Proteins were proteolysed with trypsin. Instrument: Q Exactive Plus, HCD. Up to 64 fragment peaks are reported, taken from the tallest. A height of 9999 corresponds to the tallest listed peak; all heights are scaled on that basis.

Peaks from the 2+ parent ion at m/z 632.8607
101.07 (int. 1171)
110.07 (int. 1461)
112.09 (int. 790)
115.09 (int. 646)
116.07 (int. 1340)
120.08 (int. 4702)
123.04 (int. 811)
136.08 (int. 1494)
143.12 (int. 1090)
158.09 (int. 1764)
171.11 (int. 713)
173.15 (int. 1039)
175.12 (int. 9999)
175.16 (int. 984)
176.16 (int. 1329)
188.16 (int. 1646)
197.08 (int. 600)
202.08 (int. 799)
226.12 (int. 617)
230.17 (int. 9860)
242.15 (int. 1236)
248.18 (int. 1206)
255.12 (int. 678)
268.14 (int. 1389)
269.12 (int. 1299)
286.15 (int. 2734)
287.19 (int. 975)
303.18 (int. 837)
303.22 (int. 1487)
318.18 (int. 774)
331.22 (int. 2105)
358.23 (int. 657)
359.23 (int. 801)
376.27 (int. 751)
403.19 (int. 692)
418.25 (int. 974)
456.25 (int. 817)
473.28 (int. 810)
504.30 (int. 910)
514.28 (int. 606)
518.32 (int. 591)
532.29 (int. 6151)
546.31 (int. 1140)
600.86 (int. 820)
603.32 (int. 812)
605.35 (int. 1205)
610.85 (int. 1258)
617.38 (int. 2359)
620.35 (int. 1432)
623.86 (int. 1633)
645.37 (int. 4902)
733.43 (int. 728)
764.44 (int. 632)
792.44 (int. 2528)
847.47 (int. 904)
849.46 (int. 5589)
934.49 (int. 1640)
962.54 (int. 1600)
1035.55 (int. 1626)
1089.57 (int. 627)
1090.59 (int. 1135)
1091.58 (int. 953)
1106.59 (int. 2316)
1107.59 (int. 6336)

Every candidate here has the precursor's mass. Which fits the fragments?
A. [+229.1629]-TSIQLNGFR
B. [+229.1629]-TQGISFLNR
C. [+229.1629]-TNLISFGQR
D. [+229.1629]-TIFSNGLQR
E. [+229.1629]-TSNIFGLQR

E. For the b and y ions, the match counts are 6 for A, 4 for B, 6 for C, 9 for D and 13 for E.

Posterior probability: 99%
Identified fragments:
ion	m/z
imm. Q	101.07
imm. R-NH3	112.09
imm. F	120.08
int(GL-CO)	143.12
y1-NH3	158.09
int(GL)	171.11
y1	175.12
int(SN)	202.08
whole tag	230.17
int(LQ)	242.15
y2-NH3	286.15
y2	303.18
a1	303.22
int(IFG)	318.18
b1	331.22
b2	418.25
y4-NH3	456.25
y4	473.28
a3	504.30
b3-H2O	514.28
b3	532.29
y5-NH3	603.32
a4	617.38
y5	620.35
p-H2O++	623.86
b4	645.37
y6	733.43
a5	764.44
b5	792.44
y7	847.47
b6	849.46
b7	962.54